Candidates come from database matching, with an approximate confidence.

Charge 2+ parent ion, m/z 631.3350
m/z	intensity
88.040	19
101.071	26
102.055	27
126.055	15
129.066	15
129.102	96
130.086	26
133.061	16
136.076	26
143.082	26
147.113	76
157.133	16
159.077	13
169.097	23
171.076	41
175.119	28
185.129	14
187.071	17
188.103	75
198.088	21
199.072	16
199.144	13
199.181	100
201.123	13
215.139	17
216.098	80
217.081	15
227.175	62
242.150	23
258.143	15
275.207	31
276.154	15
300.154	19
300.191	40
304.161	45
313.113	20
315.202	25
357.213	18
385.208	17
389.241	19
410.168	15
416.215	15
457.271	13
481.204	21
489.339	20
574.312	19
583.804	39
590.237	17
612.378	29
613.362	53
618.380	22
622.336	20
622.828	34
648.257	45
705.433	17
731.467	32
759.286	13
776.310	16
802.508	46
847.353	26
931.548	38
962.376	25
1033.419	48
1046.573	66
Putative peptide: NTDEALETIKK - high
PTMs: none
Chemical formula: C53H92N14O21
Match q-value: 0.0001
Organism: Giardia intestinalis
Identified fragments: imm(D) (88.040) | imm(E) (102.055) | y1-H2O (129.102) | y1-NH3 (130.086) | y1 (147.113) | a2 (188.103) | b2-H2O (198.088) | b2-NH3 (199.072) | b2 (216.098) | y2 (275.207) | b3-H2O (313.113) | y8-H2O++ (457.271) | y4 (489.339) | y10++ (574.312) | y5 (618.380) | precursor-H2O++ (622.336) | precursor-NH3++ (622.828) | y6 (731.467) | y7 (802.508) | y8 (931.548) | y9 (1046.573)
Probably mixed in: LLADAQGGDDER [z=2] - y1 (175.119) | b2 (227.175) | y2 (304.161) | y6 (648.257) | y8 (847.353) | y9 (962.376) | y10 (1033.419)

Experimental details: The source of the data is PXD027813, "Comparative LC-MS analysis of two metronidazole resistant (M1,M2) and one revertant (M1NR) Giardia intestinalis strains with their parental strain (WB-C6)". The analysed material came from Giardia lamblia ATCC 50803. Conditions of this sample: material: trophozoite cells; medium: TYI-S-33; strain: WB-C6; genotype: parental, metronidazole sensitive. Enzymatic digestion was performed using trypsin. Which instrument and fragmentation? Q Exactive Plus and HCD.